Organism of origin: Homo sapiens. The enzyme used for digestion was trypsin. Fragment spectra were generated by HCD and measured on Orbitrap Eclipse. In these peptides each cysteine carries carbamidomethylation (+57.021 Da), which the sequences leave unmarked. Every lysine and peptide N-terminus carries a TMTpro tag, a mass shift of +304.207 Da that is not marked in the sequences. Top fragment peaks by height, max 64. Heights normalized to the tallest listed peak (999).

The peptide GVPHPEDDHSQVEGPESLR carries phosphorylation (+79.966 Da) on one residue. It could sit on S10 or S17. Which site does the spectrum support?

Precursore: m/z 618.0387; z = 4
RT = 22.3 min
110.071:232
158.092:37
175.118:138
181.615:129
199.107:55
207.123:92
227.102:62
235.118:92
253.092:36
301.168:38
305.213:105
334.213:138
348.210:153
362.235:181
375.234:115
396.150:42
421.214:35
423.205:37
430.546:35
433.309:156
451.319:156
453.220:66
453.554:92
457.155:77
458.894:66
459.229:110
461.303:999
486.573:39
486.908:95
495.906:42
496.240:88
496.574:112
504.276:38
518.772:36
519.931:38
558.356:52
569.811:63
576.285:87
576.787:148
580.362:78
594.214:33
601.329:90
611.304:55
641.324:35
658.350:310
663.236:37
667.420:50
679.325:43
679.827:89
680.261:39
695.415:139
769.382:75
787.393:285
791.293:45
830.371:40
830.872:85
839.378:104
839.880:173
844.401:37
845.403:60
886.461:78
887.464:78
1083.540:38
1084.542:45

Result: site S10, GVPHPEDDHS(+79.97)QVEGPESLR. y3 at 375.234, y6 at 658.350 and y7 at 787.393 can be explained by S10 but not by S17.

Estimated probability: 99%
Fragment annotation: 175.118 = y1, 375.234 = y3, 504.276 = y4, 601.329 = y5, 301.168 = y5^2, 658.350 = y6, 787.393 = y7, 886.461 = y8, 362.235 = b1, 461.303 = b2, 558.356 = b3, 695.415 = b4, 348.210 = b4^2, 518.772 = b7^2, 576.285 = b8^2, 158.092 = y1-NH3, 641.324 = y6-NH3, 769.382 = y7-H2O, 1083.540 = y10-H3PO4, 679.325 = b10-H3PO4^2, 433.309 = a2, 667.420 = a4, 199.107 = internal PE-CO, 207.123 = internal PH-CO, 227.102 = internal PE, 235.118 = internal PH, 253.092 = internal DH, 457.155 = internal PEDD, 594.214 = internal PEDDH, 110.071 = imm. H, 305.213 = whole tag, 887.464 = y8 iso1, 1084.542 = y10-H3PO4 iso1